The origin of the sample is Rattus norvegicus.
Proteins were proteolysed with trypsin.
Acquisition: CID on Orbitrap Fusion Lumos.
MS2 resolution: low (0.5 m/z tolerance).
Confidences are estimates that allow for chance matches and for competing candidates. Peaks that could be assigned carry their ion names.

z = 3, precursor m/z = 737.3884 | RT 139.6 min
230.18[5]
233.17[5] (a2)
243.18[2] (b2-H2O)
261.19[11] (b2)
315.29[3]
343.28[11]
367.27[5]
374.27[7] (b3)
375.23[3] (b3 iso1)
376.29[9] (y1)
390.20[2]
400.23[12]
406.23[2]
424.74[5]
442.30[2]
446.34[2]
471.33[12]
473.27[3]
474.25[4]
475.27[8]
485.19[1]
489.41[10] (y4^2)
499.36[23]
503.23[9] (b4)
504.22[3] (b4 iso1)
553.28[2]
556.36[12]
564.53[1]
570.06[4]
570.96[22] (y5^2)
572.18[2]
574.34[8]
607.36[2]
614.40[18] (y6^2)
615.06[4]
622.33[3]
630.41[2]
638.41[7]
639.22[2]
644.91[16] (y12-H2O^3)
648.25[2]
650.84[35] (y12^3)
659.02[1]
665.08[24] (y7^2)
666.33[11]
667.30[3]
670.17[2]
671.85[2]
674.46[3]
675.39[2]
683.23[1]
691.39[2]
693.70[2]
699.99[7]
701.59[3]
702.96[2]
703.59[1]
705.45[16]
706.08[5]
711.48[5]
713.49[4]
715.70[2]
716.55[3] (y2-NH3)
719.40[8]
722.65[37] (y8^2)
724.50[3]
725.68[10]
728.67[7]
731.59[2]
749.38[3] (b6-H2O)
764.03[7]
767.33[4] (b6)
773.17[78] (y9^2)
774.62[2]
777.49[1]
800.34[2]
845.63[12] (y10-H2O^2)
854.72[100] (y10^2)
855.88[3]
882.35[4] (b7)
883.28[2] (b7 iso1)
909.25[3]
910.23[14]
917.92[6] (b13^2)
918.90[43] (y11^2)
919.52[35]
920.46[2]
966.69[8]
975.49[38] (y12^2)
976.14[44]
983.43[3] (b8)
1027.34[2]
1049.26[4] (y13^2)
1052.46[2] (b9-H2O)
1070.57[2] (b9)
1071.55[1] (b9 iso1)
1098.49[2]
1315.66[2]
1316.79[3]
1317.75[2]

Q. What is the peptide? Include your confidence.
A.
* LFLEYTDTSYEDK(tmt)K(tmt) [very high]

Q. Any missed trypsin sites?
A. 1 missed: after K13.

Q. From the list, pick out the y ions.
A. y1, y4, y5, y6, y7, y8, y9, y10, y11, y12 and y13.

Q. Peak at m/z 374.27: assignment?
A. m/z 374.27 is assigned as b3, that is, the first 3 residues (LFL), charge 1+.